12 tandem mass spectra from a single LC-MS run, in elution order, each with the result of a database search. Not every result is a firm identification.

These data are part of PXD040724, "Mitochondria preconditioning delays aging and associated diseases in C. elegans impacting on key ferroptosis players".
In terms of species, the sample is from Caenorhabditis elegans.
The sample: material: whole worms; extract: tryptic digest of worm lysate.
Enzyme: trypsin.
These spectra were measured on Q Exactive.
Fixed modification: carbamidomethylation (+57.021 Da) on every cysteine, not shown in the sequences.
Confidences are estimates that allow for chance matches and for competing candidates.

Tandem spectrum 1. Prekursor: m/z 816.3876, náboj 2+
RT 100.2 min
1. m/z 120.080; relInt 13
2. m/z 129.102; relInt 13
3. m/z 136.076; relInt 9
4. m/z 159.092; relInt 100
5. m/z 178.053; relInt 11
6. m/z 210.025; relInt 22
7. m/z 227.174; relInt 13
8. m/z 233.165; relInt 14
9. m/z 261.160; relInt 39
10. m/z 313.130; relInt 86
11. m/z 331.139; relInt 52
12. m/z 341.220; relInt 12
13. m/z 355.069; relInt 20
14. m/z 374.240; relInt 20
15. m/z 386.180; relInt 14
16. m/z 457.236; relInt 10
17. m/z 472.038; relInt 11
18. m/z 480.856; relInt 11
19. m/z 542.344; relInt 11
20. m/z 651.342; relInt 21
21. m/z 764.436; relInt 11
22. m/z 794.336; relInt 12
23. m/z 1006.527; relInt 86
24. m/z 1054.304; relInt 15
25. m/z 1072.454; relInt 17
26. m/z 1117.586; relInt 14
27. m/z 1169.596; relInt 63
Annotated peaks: none
Sequence: not identified
A peptide near this m/z would explain some peaks: GSWMYGGQIGGYVQK, charge 2, m/z 815.89; its peaks: b3 331.14, y3 374.24, y6 651.34, y10 1006.53, y11 1169.60

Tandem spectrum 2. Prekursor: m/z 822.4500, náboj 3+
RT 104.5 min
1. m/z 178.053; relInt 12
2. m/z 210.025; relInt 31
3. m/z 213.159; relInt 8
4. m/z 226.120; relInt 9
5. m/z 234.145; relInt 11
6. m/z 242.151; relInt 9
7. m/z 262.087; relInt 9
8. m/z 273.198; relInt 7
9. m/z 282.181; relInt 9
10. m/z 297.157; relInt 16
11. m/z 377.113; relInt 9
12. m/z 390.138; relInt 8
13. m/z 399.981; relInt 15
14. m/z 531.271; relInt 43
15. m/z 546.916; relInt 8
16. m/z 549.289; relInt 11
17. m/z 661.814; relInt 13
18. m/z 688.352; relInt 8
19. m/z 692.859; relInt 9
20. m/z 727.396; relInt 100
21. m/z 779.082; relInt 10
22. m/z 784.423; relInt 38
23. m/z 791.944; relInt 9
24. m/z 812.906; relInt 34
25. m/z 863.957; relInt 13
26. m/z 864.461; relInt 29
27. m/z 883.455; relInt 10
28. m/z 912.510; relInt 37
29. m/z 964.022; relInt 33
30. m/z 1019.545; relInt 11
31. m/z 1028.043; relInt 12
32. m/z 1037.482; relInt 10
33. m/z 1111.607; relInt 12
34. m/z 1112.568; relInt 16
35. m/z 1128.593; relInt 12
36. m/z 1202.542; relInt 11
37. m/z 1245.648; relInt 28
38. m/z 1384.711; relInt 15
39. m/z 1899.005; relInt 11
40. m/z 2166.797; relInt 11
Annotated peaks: none
Sequence: unidentified
A peptide near this m/z would explain some peaks: LPAQQSLTLQCLAQGKPVPQMR, charge 3, m/z 822.11; its peaks: b3 282.18, y4 531.27, y6 727.40, y8 912.51, y10 1111.61, y12 1384.71

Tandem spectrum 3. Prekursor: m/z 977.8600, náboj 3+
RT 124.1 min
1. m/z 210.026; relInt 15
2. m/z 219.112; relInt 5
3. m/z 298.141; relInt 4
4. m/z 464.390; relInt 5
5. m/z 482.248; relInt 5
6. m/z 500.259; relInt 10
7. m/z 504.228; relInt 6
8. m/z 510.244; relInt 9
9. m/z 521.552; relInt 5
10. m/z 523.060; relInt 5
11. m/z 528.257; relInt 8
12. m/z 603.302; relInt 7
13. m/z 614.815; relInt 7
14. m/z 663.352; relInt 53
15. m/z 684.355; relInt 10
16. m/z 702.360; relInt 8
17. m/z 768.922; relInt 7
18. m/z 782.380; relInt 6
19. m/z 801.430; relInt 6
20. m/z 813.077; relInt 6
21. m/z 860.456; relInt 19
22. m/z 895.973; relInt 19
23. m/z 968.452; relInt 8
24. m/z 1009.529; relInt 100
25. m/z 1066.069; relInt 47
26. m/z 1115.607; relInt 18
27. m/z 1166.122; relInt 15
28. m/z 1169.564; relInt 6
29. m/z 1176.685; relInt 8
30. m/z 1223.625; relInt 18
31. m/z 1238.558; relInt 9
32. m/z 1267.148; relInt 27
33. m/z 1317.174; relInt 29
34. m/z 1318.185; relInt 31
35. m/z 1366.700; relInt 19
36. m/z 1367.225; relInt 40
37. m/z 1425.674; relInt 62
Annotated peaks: none
Sequence: not identified

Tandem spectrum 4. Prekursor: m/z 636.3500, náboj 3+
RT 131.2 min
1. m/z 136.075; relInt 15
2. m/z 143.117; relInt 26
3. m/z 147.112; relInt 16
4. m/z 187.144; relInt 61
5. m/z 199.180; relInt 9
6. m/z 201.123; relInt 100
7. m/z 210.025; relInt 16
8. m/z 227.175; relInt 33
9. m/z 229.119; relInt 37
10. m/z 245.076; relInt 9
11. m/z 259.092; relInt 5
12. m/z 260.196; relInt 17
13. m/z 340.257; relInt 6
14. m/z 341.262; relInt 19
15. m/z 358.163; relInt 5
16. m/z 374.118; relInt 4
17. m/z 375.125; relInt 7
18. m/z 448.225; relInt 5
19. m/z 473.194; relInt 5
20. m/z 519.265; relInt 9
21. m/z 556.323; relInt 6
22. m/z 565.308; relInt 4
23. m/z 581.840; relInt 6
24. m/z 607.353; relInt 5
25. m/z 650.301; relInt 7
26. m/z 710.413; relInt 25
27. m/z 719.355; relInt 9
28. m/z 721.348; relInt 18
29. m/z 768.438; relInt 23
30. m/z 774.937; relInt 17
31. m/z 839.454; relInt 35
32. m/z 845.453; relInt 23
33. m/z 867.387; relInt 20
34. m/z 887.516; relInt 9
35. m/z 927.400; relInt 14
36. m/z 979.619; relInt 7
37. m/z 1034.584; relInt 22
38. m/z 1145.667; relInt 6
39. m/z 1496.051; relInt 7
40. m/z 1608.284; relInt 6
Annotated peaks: none
Sequence: none found

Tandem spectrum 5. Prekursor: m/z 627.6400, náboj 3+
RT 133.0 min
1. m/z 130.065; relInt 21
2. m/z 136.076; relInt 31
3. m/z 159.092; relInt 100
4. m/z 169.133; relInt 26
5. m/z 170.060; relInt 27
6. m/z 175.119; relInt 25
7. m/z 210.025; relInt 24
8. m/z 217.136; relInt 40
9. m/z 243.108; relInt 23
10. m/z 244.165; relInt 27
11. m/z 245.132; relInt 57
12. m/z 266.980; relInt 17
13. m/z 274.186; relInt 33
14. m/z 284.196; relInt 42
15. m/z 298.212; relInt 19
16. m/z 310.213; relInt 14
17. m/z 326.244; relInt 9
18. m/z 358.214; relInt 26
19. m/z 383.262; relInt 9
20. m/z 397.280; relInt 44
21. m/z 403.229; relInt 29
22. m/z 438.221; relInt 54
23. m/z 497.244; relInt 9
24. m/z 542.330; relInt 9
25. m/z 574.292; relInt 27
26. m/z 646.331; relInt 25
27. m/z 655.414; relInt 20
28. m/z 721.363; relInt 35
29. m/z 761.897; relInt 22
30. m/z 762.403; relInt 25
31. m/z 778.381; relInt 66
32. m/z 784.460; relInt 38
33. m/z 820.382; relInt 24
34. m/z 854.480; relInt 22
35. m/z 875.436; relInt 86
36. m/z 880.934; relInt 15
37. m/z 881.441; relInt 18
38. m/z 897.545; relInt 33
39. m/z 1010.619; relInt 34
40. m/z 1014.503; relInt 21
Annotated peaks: none
Sequence: none found

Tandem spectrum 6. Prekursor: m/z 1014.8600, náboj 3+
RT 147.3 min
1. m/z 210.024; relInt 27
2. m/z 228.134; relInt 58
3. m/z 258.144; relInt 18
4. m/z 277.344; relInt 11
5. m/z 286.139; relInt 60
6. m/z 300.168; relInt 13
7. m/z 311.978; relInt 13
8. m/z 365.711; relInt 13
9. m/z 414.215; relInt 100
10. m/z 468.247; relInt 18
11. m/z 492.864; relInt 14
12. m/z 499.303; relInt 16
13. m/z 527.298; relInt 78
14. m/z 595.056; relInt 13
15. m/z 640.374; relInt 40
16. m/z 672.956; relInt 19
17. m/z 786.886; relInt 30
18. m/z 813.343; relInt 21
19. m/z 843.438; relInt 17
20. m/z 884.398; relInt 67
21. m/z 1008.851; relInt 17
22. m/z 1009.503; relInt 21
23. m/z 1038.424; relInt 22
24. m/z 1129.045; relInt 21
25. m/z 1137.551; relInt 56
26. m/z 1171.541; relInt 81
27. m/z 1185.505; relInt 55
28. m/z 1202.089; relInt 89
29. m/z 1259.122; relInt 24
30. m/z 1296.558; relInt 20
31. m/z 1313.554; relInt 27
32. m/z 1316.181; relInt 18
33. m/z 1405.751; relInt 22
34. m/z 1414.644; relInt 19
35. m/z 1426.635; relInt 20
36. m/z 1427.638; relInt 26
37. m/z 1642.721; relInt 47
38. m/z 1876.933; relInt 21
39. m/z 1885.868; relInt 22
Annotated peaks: none
Sequence: unidentified

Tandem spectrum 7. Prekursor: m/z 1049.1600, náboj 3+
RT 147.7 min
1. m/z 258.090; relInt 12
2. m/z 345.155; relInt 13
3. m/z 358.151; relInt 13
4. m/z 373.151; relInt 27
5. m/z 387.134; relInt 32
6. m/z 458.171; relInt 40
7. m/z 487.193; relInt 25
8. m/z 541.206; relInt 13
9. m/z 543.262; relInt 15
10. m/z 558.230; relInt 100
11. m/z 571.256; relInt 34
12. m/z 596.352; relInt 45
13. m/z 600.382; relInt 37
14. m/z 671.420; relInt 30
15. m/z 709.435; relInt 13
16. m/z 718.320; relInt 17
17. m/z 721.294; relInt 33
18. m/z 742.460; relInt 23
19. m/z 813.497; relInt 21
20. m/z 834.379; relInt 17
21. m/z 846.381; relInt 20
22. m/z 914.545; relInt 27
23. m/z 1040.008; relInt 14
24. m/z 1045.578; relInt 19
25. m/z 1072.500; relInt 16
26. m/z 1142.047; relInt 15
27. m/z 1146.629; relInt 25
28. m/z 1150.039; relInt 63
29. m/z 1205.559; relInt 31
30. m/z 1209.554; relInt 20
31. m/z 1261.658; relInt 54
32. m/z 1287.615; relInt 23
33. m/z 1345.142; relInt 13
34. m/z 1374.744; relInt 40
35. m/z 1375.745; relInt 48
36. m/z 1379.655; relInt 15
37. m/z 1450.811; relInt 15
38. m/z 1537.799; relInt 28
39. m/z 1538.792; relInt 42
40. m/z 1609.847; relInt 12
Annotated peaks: none
Sequence: no reliable match

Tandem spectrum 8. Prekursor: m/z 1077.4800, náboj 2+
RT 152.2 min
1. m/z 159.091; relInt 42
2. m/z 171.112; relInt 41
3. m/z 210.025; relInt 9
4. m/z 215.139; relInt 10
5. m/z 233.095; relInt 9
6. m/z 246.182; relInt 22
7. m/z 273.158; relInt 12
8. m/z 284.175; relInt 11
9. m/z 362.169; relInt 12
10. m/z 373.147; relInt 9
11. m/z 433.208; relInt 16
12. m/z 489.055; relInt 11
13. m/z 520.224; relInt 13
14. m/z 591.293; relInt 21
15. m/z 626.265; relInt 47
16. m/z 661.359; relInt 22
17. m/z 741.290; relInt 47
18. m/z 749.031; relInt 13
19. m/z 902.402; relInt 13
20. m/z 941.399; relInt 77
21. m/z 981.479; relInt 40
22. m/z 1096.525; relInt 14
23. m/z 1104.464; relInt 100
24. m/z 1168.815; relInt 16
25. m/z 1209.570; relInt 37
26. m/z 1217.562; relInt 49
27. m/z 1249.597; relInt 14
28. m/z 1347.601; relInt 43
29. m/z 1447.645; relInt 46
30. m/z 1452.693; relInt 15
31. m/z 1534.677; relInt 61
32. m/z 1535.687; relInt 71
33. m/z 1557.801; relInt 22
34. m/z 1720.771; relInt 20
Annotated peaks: none
Sequence: unidentified

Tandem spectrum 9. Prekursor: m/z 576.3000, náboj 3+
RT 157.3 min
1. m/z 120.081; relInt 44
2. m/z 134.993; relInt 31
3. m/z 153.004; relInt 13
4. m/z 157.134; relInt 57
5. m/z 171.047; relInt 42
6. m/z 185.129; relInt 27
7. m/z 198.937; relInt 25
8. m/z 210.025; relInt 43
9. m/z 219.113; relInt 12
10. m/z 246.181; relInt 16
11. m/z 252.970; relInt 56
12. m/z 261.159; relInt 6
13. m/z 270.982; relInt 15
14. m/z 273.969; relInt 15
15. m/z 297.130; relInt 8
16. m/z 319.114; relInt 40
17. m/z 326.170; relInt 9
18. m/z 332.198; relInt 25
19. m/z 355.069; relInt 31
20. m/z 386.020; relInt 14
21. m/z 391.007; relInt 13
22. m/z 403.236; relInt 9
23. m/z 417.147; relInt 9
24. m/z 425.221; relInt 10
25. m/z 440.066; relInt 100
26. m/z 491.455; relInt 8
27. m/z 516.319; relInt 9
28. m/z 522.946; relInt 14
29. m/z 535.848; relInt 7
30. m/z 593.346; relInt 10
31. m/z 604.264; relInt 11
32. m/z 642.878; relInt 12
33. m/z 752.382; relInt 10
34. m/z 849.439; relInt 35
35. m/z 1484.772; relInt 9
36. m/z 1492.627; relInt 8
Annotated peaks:
246.18: y2
752.38: y6
849.44: y7
425.22: y7 2+
185.13: b2
332.20: b3
403.24: b4
516.32: b5
157.13: a2
326.17: int(PLD)
604.26: int(PLDYD)
120.08: F immonium
Sequence: AIFALMETPLDYDVK selected as M+1
ID confidence: high, 90%
Mods: none | Stretches of unproven order: A1-I2, M6-T8, L10-D13, V14-K15

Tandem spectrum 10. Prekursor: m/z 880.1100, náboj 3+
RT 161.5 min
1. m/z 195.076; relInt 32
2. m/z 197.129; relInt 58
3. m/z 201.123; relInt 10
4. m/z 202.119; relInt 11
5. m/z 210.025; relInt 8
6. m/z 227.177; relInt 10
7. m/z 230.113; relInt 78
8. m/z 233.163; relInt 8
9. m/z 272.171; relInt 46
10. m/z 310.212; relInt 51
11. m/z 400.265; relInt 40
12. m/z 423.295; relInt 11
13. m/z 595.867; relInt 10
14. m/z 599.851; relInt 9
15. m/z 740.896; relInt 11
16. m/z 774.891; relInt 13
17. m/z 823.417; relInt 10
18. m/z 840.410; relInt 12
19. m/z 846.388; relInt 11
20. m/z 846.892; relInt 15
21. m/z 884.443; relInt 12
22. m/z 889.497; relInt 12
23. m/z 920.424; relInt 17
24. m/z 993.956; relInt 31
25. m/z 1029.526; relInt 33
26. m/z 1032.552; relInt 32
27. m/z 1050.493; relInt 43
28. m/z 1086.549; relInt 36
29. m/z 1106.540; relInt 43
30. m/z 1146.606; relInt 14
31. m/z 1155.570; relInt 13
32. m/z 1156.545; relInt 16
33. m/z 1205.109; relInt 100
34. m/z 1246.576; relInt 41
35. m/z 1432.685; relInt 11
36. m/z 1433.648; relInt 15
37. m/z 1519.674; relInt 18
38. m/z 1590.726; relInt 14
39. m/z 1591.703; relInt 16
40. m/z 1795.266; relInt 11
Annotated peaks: none
Sequence: unassigned

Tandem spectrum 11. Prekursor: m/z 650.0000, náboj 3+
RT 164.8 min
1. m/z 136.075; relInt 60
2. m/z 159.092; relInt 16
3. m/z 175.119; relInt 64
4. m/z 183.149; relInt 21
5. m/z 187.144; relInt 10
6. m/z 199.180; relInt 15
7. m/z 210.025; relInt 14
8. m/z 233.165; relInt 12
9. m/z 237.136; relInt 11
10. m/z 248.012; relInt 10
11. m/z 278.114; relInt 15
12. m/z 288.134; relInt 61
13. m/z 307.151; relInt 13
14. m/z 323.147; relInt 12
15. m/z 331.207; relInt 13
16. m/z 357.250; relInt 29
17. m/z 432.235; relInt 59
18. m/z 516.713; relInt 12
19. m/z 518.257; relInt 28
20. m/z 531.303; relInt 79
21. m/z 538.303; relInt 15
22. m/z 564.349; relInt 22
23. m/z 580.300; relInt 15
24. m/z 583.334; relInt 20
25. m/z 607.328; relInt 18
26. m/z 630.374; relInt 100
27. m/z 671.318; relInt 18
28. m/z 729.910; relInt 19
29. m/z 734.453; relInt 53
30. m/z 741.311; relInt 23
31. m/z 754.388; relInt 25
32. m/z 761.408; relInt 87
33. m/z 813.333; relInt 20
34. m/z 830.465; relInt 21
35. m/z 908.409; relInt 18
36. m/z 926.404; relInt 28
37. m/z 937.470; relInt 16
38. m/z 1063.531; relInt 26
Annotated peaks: none
Sequence: unidentified

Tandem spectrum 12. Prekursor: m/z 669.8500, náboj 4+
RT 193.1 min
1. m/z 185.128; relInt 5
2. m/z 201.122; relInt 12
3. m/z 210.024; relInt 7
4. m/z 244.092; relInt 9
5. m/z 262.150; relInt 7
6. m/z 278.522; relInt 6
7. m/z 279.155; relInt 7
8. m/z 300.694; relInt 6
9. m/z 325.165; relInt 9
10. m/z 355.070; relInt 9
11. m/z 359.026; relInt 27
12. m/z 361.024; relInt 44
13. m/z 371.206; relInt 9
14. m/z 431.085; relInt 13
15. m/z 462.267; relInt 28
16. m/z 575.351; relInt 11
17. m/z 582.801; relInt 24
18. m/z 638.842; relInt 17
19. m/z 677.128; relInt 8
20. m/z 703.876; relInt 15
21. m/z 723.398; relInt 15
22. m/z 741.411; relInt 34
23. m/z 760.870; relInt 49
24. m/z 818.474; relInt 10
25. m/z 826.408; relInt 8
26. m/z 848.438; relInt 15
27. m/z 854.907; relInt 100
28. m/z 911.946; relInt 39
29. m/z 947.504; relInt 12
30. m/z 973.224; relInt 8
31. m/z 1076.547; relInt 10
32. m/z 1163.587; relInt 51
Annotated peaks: none
Sequence: no peptide assigned